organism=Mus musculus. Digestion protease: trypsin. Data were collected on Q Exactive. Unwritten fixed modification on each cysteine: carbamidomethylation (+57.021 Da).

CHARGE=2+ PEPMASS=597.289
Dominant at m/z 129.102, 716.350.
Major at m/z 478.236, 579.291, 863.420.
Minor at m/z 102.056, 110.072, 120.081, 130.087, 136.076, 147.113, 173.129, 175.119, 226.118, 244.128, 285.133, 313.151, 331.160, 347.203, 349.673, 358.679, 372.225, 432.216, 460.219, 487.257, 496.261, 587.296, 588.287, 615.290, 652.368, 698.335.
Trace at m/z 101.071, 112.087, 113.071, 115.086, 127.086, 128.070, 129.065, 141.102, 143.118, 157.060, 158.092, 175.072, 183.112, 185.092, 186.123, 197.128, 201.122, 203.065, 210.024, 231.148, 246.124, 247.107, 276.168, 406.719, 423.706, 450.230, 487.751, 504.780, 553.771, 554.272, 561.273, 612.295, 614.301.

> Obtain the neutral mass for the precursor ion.
Evaluating 2 × (m/z − 1.00728) gives 1192.563 Da.

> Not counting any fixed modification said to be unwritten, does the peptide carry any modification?
No, there is none to report.

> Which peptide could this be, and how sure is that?
1. SDKFHTMATR [99%]

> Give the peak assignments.
immonium H: 110.072
immonium R-NH3: 112.087
immonium F: 120.081
y1-NH3: 158.092
a2: 175.072
y1: 175.119
b2: 203.065
int(DK): 244.128
y2: 276.168
int(FH): 285.133
b3-H2O: 313.151
b3: 331.160
y3: 347.203
b6-H2O^2: 349.673
b6^2: 358.679
y7-NH3^2: 423.706
y7^2: 432.216
b4-H2O: 460.219
b4: 478.236
y8-H2O^2: 487.257
y8-NH3^2: 487.751
y8^2: 496.261
y9^2: 553.771
y9^2 M+1: 554.272
y5-H2O: 561.273
y5: 579.291
a5: 587.296
parent-H2O^2: 588.287
b5: 615.290
b6-H2O: 698.335
b6: 716.350
y7: 863.420

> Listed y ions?
y1, y2, y3, y5, y7, y8 and y9.

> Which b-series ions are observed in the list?
b2, b3, b4, b5 and b6.

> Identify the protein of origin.
Signal-induced proliferation-associated 1-like protein 3 (Sipa1l3, G3X9J0), residues 804 to 813.